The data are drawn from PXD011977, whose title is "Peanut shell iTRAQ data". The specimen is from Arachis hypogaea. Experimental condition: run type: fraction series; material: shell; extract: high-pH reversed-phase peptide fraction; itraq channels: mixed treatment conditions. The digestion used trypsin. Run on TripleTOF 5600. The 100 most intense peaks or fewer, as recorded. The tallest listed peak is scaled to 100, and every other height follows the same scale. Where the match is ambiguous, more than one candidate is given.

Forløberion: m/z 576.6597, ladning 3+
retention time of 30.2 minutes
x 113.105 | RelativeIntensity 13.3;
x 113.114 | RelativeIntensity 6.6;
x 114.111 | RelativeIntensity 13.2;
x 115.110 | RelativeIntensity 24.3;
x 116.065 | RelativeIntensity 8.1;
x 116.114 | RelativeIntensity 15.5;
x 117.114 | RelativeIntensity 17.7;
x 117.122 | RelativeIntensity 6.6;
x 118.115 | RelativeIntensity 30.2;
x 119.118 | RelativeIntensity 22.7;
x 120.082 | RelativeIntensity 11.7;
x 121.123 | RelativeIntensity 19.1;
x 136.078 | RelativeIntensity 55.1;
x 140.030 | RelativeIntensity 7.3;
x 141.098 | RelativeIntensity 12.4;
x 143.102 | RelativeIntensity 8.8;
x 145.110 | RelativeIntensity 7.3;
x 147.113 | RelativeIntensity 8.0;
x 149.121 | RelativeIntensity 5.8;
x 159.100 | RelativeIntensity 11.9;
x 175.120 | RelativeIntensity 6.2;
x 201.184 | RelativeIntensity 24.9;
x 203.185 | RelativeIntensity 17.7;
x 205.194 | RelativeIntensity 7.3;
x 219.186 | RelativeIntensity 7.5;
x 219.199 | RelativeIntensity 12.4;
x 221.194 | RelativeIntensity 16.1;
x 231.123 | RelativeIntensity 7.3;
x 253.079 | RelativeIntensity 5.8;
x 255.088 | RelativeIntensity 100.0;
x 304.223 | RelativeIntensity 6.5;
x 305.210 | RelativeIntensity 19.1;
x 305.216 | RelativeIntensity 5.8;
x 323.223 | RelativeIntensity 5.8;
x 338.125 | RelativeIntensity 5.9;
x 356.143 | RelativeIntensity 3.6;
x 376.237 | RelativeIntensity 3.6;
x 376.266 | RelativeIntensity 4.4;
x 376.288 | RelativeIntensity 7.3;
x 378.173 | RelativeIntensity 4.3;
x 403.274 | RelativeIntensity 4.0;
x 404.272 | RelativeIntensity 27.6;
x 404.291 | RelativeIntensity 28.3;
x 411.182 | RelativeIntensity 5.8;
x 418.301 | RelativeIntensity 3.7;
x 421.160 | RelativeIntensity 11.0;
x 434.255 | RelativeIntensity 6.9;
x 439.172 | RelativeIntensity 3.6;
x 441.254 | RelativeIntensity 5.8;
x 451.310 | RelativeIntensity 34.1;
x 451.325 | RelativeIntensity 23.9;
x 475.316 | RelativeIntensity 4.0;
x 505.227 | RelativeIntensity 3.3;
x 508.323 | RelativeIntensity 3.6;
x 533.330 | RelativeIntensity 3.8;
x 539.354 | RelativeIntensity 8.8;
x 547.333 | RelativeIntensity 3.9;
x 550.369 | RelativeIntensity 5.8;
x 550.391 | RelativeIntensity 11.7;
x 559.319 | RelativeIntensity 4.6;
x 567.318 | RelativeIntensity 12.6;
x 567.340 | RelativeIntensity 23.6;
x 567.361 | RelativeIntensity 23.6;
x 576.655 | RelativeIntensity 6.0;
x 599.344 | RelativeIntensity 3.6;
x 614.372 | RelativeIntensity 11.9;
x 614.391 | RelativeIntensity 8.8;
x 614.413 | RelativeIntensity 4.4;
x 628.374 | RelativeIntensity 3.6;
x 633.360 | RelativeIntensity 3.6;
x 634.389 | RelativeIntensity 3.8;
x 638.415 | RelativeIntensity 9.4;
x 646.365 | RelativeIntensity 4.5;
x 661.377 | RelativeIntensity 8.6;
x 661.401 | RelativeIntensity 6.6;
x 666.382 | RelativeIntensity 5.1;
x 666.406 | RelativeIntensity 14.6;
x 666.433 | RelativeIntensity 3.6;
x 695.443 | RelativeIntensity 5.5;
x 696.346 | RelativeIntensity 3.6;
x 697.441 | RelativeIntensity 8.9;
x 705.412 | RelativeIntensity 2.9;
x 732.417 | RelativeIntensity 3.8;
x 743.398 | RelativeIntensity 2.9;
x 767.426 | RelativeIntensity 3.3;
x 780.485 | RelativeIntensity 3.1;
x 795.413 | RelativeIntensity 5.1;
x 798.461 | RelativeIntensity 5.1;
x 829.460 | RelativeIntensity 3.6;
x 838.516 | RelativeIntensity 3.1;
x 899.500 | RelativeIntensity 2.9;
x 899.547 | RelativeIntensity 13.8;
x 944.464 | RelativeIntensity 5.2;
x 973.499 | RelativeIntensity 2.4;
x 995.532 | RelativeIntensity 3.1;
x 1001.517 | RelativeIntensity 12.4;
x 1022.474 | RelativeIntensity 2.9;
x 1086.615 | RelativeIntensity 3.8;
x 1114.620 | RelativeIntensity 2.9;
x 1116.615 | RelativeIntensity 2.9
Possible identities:
#1 [+304.2054]-VYVYDGLYK[+304.2054], 98%
Chemical formula: C69[13C]14H126N16[15N]2O21 | Theoretical neutral mass: 1726.9755 Da | Mass error: -10.6 ppm | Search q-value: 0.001 | Residues the ladder does not order: D5-G6
Ions assigned: tag reporter at 113.105, tag reporter at 113.114, tag reporter at 114.111, tag reporter at 115.110, tag reporter at 116.114, tag reporter at 117.114, tag reporter at 117.122, tag reporter at 118.115, tag reporter at 119.118, imm. Y at 136.078, cleaved tag at 305.210, a1 at 376.288, b1 at 404.272, y5-H2O++ at 441.254, y1 at 451.325, a2 at 539.354, b2 at 567.340, y2 at 614.391, a3 at 638.415, b3 at 666.406, b4 at 829.460, y5 at 899.500, b6 at 1001.517, b7 at 1114.620